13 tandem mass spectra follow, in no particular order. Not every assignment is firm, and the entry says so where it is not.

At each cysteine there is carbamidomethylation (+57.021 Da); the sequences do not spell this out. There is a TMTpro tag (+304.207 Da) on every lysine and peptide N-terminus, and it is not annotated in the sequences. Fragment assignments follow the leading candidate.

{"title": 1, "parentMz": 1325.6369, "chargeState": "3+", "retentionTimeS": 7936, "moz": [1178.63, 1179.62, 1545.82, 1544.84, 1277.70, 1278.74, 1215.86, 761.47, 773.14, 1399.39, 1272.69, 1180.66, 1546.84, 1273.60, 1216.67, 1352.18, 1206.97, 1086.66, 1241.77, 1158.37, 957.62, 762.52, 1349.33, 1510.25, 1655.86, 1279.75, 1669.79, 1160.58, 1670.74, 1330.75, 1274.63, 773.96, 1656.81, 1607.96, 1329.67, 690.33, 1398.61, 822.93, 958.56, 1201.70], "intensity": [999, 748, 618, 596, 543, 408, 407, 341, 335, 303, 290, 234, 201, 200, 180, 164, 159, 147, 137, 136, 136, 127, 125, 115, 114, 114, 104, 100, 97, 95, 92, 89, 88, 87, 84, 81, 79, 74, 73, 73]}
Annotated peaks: {"y10": 1178.63, "y11 +V": 1277.70, "y14 +PAV": 1544.84, "y14(2+)": 773.14, "y15(2+) +V": 822.93, "b3 +QEQ": 690.33, "b4 +A": 761.47, "b6 +PV": 957.62, "b7 +E": 1086.66, "b8 +D": 1201.70, "b9 +A": 1272.69, "b10 +G": 1329.67, "b14": 1655.86, "b21(2+)": 1215.86, "b24(2+) +PAV": 1349.33, "b25(2+) +V": 1398.61, "b4 13C": 762.52, "b6 13C": 958.56, "y10 13C": 1179.62, "b9 13C": 1273.60, "y11 13C": 1278.74, "y14 13C": 1545.82, "b14 13C": 1656.81}
Proposed peptide: QEQAPVEDAGPTGANEDDSDVPAVVPLSEYDAVER isolated at M+1, probability 0.75; else QEQAPVEDAGPTGAN[Deamidated]EDDSDVPAVVPLSEYDAVER, probability 0.10

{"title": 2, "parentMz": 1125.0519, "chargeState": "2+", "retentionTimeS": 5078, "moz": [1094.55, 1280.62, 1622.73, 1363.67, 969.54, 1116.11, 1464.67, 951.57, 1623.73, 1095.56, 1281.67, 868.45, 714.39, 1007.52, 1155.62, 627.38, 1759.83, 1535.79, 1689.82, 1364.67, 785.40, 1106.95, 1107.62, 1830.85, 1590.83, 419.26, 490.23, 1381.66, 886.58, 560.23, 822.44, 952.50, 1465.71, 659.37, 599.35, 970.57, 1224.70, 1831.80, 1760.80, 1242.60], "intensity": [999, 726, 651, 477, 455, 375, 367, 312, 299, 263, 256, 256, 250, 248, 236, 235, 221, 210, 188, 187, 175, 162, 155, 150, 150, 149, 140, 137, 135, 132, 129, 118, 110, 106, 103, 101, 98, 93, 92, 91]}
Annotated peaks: {"y6": 560.23, "y7 +V": 659.37, "y8 +Y": 822.44, "y10 +GQ": 1007.52, "y11 +S": 1094.55, "y12 +W": 1280.62, "y13 +T": 1381.66, "y14 +T[Dehydrated]": 1464.67, "y15 +A": 1535.79, "y16 +S": 1622.73, "y17 +H": 1759.83, "y18 +A": 1830.85, "b1 +N": 419.26, "b2 +A": 490.23, "b3 +H": 627.38, "b4 +S": 714.39, "b5 +A": 785.40, "b6 +T[Dehydrated]": 868.45, "b7 +T": 969.54, "b8 +W": 1155.62, "b9 +S": 1242.60, "b12 +GQY": 1590.83, "b13 +V": 1689.82, "y13-H2O": 1363.67, "b7-H2O": 951.57, "b9-H2O": 1224.70, "a3": 599.35, "precursor-H2O(2+)": 1116.11, "b7 13C": 970.57, "y11 13C": 1095.56, "y14 13C": 1465.71, "y16 13C": 1623.73, "y17 13C": 1760.80, "y18 13C": 1831.80}
Proposed peptide: NAHSAT[Dehydrated]TWSGQYVGGAEAR, probability 0.60; else NAHSATT[Dehydrated]WSGQYVGGAEAR, probability 0.30

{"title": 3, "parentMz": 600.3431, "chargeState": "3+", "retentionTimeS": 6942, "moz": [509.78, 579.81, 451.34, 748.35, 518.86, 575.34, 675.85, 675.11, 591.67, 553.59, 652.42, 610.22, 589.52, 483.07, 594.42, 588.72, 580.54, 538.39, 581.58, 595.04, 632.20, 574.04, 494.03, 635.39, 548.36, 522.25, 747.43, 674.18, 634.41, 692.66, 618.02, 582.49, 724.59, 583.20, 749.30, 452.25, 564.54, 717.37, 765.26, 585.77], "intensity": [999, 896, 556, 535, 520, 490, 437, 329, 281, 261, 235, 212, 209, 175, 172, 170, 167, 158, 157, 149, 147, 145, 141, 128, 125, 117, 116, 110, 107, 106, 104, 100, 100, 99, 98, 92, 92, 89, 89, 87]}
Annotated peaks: no ion series assigned
Proposed peptide: unknown

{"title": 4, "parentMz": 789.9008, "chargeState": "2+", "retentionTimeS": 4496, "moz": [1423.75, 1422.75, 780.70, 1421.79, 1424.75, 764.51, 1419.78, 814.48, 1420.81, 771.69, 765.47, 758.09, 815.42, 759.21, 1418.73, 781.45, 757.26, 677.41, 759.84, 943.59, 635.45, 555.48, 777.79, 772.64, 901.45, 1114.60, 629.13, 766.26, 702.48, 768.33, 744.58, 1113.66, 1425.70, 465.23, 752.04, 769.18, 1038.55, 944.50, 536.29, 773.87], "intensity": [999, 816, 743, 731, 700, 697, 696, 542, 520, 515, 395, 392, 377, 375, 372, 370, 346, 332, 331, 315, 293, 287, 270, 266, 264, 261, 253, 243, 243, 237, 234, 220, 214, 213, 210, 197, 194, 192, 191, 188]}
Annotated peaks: {"y5": 677.41, "y6 +H": 814.48, "y7 +E": 943.59, "y9 +AV": 1113.66, "b1 +C": 465.23, "b2 +A": 536.29, "b3 +V": 635.45, "b4 +E": 764.51, "b5 +H": 901.45, "b6 +H": 1038.55, "b7(2+) +A": 555.48, "b8(2+) +F": 629.13, "b9(2+) +F": 702.48, "precursor-H2O(2+)": 780.70, "b4 13C": 765.47, "y7 13C": 944.50}
Proposed peptide: CAVEHHAFFR isolated at M+1, probability 0.99
Chemical formula: C65[13C]7H105N19[15N]2O17S
Theoretical neutral mass: 1576.7894 Da

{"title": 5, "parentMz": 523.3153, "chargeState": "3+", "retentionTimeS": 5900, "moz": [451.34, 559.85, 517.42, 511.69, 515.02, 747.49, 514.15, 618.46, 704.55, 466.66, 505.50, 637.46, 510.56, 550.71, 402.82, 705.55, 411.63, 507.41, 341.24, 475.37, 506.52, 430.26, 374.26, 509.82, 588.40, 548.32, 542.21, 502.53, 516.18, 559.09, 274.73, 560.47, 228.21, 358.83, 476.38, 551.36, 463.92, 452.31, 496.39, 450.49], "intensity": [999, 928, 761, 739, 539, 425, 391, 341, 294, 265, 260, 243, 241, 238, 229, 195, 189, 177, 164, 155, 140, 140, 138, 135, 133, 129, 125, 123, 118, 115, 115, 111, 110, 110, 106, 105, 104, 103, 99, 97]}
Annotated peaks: {"y1 +K": 451.34, "y2 +P": 548.32, "y2(2+)": 274.73, "b2 +SI": 505.50, "b5(2+) +ALD": 402.82, "precursor-H2O(3+)": 517.42, "y1 13C": 452.31}
Proposed peptide: SIALDSEPK, probability 0.60

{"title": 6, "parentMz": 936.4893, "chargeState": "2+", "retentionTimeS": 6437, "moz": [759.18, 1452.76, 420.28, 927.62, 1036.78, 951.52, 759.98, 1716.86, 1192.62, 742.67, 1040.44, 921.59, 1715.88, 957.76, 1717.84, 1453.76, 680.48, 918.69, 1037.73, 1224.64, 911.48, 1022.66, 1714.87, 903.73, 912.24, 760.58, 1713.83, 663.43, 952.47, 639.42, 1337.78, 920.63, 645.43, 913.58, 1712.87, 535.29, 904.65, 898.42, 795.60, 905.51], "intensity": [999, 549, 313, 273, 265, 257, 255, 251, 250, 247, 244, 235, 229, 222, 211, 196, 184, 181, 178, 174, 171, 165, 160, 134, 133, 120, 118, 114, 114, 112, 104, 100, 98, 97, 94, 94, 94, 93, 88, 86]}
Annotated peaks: {"y3 +QTK": 680.48, "y4 +D": 795.60, "y10": 1452.76, "b1 +N[Deamidated]": 420.28, "b3 +GW": 663.43, "b8": 1192.62, "y2-NH3": 535.29, "b3-H2O": 645.43, "precursor-H2O(2+)": 927.62, "y10 13C": 1453.76}
Proposed peptide: N[Deamidated]GWGEEVDQTK, probability 0.35

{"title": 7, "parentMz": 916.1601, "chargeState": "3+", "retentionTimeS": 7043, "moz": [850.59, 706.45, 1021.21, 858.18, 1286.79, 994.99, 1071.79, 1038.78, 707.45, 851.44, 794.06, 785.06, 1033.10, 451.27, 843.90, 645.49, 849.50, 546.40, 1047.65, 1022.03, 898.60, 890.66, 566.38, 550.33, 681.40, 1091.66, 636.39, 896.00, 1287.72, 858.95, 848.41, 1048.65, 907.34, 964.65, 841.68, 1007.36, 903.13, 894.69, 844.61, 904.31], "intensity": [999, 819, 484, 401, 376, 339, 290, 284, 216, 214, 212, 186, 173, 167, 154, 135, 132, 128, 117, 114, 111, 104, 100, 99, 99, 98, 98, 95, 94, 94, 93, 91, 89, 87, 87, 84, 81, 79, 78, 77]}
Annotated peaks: {"y1 +K": 451.27, "y4 +PGT": 706.45, "y7 +MPL": 1047.65, "y10(2+) +SLL": 681.40, "y15(2+)": 894.69, "b8(2+)": 566.38, "b10(2+) +SA": 645.49, "b13(2+) +PSL": 794.06, "b14(2+) +L": 850.59, "b16(2+) +MP": 964.65, "b17(2+) +L": 1021.21, "y6-H2O": 898.60, "b13-H2O(2+)": 785.06, "b10-H2O(2+) or y16-H2O(3+)": 636.39, "y4 13C": 707.45, "y7 13C": 1048.65}
Proposed peptide: TSNSQHGN[Deamidated]SAPSLLMPLPGTK, probability 0.40; else TSN[Deamidated]SQHGNSAPSLLMPLPGTK, probability 0.30; else TSNSQ[Deamidated]HGNSAPSLLMPLPGTK, probability 0.15

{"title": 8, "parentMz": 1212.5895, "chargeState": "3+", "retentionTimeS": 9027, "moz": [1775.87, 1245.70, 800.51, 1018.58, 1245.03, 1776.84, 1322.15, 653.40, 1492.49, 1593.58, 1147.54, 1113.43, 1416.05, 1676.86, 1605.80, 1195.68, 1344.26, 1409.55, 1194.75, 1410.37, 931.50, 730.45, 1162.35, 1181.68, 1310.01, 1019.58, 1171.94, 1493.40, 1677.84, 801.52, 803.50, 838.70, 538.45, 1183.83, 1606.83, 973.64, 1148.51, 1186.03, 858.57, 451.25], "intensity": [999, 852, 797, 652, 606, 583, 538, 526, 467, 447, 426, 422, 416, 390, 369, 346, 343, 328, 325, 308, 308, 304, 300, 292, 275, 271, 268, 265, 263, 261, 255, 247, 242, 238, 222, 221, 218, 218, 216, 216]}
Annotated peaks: {"y1 +K": 451.25, "y2 +S": 538.45, "y3 +N[Deamidated]": 653.40, "y4 +F": 800.51, "y5 +M": 931.50, "y6 +S": 1018.58, "y7 +E": 1147.54, "b5": 730.45, "b6 +Q": 858.57, "b7 +D": 973.64, "b13": 1605.80, "b13(2+)": 803.50, "b14 +A": 1676.86, "b14(2+)": 838.70, "b15 +V": 1775.87, "b21(2+)": 1245.03, "b22(2+) +E": 1310.01, "b25(2+) +SMF": 1492.49, "b27(2+) +N[Deamidated]S": 1593.58, "b23-H2O(2+)": 1344.26, "y4 13C": 801.52, "y6 13C": 1019.58, "y7 13C": 1148.51, "b13 13C": 1606.83, "b14 13C": 1677.84, "b15 13C": 1776.84}
Proposed peptide: AALGLQDSDDEDAAVDIDEQIESMFN[Deamidated]SK, probability 0.85
Chemical formula: C141[13C]14H245N33[15N]4O60S
Theoretical neutral mass: 3634.7329 Da

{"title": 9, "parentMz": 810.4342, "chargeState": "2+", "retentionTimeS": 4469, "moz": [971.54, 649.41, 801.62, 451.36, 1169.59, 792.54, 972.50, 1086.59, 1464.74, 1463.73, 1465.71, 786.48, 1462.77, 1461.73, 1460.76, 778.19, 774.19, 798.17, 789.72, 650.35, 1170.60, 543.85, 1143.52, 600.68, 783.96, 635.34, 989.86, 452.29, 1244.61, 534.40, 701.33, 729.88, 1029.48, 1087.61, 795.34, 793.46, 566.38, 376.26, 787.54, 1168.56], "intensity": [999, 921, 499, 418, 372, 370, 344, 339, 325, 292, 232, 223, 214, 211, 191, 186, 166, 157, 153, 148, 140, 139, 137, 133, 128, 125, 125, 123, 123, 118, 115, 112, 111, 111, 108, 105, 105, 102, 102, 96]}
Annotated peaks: {"y1 +K": 451.36, "y2 +D": 566.38, "y4 +GY": 786.48, "y6 +GQ": 971.54, "y7 +N[Deamidated]": 1086.59, "y7(2+)": 543.85, "y9 +SA": 1244.61, "b1 +A": 376.26, "b3 +SA": 534.40, "b4 +N[Deamidated]": 649.41, "b9": 1169.59, "precursor-H2O(2+)": 801.62, "y1 13C": 452.29, "b4 13C": 650.35, "y4 13C": 787.54, "y6 13C": 972.50, "y7 13C": 1087.61, "b9 13C": 1170.60}
Proposed peptide: ASAN[Deamidated]GQGYDK, probability 0.99
Chemical formula: C57[13C]14H112N14[15N]4O24
Theoretical neutral mass: 1618.8448 Da

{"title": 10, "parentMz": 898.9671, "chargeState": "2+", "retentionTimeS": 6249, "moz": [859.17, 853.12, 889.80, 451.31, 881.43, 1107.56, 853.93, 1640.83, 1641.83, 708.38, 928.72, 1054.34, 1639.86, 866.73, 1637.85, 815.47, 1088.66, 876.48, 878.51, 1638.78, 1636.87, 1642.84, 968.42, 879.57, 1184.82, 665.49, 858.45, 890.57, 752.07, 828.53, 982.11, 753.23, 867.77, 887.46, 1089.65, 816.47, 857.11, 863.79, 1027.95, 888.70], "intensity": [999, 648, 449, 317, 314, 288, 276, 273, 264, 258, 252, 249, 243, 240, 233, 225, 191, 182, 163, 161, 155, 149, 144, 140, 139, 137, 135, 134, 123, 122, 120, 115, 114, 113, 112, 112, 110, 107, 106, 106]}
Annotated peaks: {"y1 +K": 451.31, "y3 +TI": 665.49, "y4 +Y": 828.53, "y6 +ME": 1088.66, "b3 +CQD": 708.38, "b5 +ME": 968.42, "precursor-H2O(2+)": 889.80, "y6 13C": 1089.65}
Proposed peptide: CQDMEYTIK isolated at M+1, probability 0.60

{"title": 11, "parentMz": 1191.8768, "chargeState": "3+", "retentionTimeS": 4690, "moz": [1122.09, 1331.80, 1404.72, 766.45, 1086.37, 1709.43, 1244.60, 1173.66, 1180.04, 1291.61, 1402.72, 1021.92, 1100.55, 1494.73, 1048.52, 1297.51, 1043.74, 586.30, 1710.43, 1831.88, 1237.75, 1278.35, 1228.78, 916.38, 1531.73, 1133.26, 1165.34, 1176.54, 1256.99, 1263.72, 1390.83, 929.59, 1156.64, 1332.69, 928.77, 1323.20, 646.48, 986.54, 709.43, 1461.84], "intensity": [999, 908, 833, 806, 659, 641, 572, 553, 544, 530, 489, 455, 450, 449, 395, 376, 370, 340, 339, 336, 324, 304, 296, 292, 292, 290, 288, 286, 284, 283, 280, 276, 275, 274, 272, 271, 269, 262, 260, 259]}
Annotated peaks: {"y5": 709.43, "y6 +G": 766.45, "y7 +Y": 929.59, "y8 +G": 986.54, "y9 +G": 1043.74, "y10 +G": 1100.55, "y12 +GS": 1244.60, "y13 +S": 1331.80, "y14 +A": 1402.72, "y15 +E": 1531.73, "y19": 1831.88, "y19(2+)": 916.38, "y27(2+)": 1263.72, "y33(2+)": 1494.73, "b3 +GSH": 586.30, "b9": 1048.52, "b12 +GGE": 1291.61, "b12(2+)": 646.48, "b19(2+)": 928.77, "b21(2+) +GE": 1021.92, "b22(2+) +E": 1086.37, "b23(2+) +A": 1122.09, "b24(2+) +S": 1165.34, "b26(2+) +GS": 1237.75, "b29(2+) +GGG": 1323.20, "b30(2+) +Y": 1404.72, "b32(2+) +GG": 1461.84, "y24-H2O(2+)": 1133.26, "b24-H2O(2+)": 1156.64, "b26-H2O(2+)": 1228.78, "b27-H2O(2+)": 1256.99, "y13 13C": 1332.69}
Proposed peptide: GSHGGGSGFGGESGGSYGGGEEASGSGGGYGGGSGK, probability 0.90
Chemical formula: C134[13C]14H219N41[15N]4O58
Theoretical neutral mass: 3572.5922 Da

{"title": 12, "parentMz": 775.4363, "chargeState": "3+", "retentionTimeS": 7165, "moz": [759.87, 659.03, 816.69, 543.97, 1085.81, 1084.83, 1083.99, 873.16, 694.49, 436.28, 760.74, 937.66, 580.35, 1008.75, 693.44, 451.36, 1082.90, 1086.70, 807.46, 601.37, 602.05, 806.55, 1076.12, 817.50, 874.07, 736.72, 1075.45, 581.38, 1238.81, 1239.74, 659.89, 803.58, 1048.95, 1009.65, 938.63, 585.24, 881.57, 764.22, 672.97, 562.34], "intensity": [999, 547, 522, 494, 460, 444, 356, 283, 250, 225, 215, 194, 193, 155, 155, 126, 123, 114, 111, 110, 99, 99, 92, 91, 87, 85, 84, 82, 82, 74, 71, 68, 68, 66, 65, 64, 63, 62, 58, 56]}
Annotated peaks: {"y1 +K": 451.36, "y2 +E": 580.35, "y3 +I": 693.44, "y4 +L": 806.55, "y6 +AM": 1008.75, "y8 +DD": 1238.81, "b4(2+)": 543.97, "b5(2+) +D": 601.37, "b6(2+) +D": 659.03, "b7(2+) +A": 694.49, "b8(2+) +M": 759.87, "b9(2+) +L": 816.69, "b10(2+) +I": 873.16, "b9-H2O(2+) or b2-NH3": 807.46, "y5 or b11(2+)": 937.66, "y2 13C": 581.38, "y6 13C": 1009.65, "y8 13C": 1239.74}
Proposed peptide: KSFN[Deamidated]DDAMLIEK, probability 0.98
Chemical formula: C85[13C]21H173N17[15N]6O31S
Theoretical neutral mass: 2323.2915 Da

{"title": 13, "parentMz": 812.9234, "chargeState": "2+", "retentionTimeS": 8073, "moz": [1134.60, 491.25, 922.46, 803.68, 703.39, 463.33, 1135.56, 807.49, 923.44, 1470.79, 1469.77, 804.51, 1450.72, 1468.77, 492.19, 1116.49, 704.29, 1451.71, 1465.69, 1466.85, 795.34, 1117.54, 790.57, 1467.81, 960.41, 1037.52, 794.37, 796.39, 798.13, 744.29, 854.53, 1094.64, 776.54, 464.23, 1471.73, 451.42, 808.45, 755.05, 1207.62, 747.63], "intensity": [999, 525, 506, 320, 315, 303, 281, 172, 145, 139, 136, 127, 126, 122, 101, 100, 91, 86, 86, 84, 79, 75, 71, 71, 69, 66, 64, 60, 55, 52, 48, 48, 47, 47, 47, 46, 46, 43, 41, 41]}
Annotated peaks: {"y6": 807.49, "y7 +D": 922.46, "y8 +N[Deamidated]": 1037.52, "y9 +P": 1134.60, "b1 +W": 491.25, "b3 +PN[Deamidated]": 703.39, "b6 +DLY": 1094.64, "b7 +L": 1207.62, "b9 +QD": 1450.72, "y9-H2O": 1116.49, "a1": 463.33, "precursor-H2O(2+)": 803.68, "b1 13C": 492.19, "b3 13C": 704.29, "y6 13C": 808.45, "y7 13C": 923.44, "y9 13C": 1135.56, "b9 13C": 1451.71}
Proposed peptide: WPN[Deamidated]DLYLQDR, probability 0.99
Chemical formula: C68[13C]7H110N16[15N]2O22
Theoretical neutral mass: 1623.8218 Da

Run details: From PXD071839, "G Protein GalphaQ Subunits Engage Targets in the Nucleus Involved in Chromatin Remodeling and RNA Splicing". Origin (species): Homo sapiens. Recorded for this sample: strain: HEK293A; material: cells; extract: streptavidin pulldown of biotinylated proteins; multiplexed conditions: Galphaq(Q209L)-TurboID, Galphaq(wild type)-TurboID, TurboID-CaaX control. Protease used: trypsin. How were the spectra acquired? On Orbitrap Fusion, using CID. Expect fragment mass errors of up to 0.5 m/z.